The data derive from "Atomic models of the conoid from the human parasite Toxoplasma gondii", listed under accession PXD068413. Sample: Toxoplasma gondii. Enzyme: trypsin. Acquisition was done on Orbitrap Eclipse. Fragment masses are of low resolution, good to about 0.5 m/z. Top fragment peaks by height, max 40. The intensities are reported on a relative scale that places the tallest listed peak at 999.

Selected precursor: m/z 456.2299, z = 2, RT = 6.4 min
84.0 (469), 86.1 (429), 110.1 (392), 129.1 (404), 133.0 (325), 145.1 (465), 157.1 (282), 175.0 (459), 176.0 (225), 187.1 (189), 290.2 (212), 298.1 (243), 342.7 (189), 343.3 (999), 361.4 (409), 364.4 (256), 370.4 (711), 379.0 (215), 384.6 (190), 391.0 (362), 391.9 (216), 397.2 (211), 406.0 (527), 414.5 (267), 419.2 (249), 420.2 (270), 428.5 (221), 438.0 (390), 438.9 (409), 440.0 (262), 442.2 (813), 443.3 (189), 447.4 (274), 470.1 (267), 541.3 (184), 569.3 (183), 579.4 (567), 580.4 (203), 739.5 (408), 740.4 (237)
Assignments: 175.0 = y1 | 343.3 = y3 | 442.2 = y4 | 579.4 = y5 | 290.2 = y5^2 | 739.5 = y6 | 370.4 = y6^2 | 406.0 = y7^2 | 470.1 = b4 | 569.3 = b5 | 157.1 = y1-18 | 145.1 = a2 | 541.3 = a5 | 447.4 = parent-18^2 | 110.1 = imm. H | 443.3 = y4 iso1 | 580.4 = y5 iso1 | 740.4 = y6 iso1
Putative IDs: {"TAC(+57.02)HVPAR": "secure"}
Modifications: carbamidomethylation on C3
Molecular formula: C37H62N14O11S
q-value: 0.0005
Species: Toxoplasma gondii
Precursor neutral mass: 910.445 Da